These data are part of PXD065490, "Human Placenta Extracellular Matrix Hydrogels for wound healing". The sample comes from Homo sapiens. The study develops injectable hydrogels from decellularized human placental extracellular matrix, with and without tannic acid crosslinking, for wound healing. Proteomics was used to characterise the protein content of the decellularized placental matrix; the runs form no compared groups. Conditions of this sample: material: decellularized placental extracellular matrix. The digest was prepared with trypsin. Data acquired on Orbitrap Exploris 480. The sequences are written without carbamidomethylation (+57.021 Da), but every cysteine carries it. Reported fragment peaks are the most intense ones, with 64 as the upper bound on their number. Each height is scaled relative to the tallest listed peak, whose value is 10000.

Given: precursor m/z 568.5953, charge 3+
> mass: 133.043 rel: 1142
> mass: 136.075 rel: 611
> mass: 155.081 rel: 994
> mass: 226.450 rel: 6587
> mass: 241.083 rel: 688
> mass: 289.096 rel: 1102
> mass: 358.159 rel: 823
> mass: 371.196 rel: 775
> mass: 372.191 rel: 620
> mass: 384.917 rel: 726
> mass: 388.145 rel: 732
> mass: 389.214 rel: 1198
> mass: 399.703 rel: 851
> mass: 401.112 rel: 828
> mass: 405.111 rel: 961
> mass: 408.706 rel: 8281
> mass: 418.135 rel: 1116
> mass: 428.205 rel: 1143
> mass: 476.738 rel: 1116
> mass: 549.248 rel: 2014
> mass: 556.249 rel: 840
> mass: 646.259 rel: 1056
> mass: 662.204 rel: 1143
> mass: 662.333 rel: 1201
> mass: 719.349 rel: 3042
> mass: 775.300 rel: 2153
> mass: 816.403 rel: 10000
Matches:
1. IDECQELPGLCQGGK, probability 99%
Molecular formula: C69H114N20O26S2; Monoisotopic mass: 1702.7655 Da; Precursor error: -0.8 ppm; Cleavages seen: 8 of 14; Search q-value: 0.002; Protein match: Fibrillin-1 (FBN1, P35555); Species: Homo sapiens; Observed mass: 1702.764 Da
Identified fragments:
> mass: 133.043 rel: 1142 label: immonium C(cam)
> mass: 136.075 rel: 611 label: ?
> mass: 155.081 rel: 994 label: internal PG
> mass: 226.450 rel: 6587 label: ?
> mass: 241.083 rel: 688 label: ?
> mass: 289.096 rel: 1102 label: internal CQ
> mass: 358.159 rel: 823 label: b3
> mass: 371.196 rel: 775 label: internal QEL
> mass: 372.191 rel: 620 label: y4-17
> mass: 384.917 rel: 726 label: ?
> mass: 388.145 rel: 732 label: ?
> mass: 389.214 rel: 1198 label: y4
> mass: 399.703 rel: 851 label: ?
> mass: 401.112 rel: 828 label: ?
> mass: 405.111 rel: 961 label: internal DEC
> mass: 408.706 rel: 8281 label: y8(2+)
> mass: 418.135 rel: 1116 label: ?
> mass: 428.205 rel: 1143 label: ?
> mass: 476.738 rel: 1116 label: ?
> mass: 549.248 rel: 2014 label: y5
> mass: 556.249 rel: 840 label: ?
> mass: 646.259 rel: 1056 label: b5
> mass: 662.204 rel: 1143 label: ?
> mass: 662.333 rel: 1201 label: y6
> mass: 719.349 rel: 3042 label: y7
> mass: 775.300 rel: 2153 label: b6
> mass: 816.403 rel: 10000 label: y8